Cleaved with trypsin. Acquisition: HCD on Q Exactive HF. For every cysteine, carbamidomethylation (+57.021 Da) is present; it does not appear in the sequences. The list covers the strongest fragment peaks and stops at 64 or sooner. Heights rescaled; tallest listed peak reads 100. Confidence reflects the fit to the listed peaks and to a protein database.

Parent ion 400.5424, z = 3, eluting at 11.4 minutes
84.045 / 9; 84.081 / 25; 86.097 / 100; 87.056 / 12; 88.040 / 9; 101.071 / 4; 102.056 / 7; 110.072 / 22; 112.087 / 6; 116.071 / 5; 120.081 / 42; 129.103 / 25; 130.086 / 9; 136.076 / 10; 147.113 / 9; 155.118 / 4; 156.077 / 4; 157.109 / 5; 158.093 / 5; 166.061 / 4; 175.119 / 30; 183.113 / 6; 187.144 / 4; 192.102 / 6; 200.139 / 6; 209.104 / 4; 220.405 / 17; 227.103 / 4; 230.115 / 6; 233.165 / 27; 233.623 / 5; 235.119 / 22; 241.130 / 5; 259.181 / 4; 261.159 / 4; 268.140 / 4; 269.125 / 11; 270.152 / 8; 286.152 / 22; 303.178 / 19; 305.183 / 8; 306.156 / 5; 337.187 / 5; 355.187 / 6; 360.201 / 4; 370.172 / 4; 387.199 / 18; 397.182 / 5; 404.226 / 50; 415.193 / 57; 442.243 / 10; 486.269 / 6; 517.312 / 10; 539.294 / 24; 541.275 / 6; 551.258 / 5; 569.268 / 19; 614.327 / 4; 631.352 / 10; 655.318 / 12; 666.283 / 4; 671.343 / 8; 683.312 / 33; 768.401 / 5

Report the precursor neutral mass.
The calculation (m/z − 1.00728) × 3 returns 1198.605 Da.

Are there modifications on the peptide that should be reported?
Negative.

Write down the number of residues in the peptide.
Peptide length = 10 residues.

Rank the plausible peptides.
#1 REEPGNITQR: 0.99

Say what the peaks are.
84.05 Imm-E-18, 86.10 Imm-L/I, 87.06 Imm-N, 101.07 Imm-Q, 102.06 Imm-E, 112.09 Imm-R-17, 157.11 y1-18, 158.09 y1-17, 175.12 y1, 227.10 internal-EP, 230.12 internal-TQ, 268.14 b2-18, 269.13 b2-17, 286.15 b2, 303.18 y2, 387.20 a3, 397.18 b3-18, 404.23 y3, 415.19 b3, 517.31 y4, 541.28 a5, 551.26 b5-18, 569.27 b5, 614.33 y5-17, 631.35 y5, 655.32 a6, 666.28 b6-17, 671.34 y6-17, 683.31 b6, 768.40 y7-17

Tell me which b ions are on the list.
b2, b3, b5 and b6.

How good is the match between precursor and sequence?
m/z calculated: 400.5424. Resulting error: -0.1 ppm.

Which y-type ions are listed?
y1, y2, y3, y4 and y5.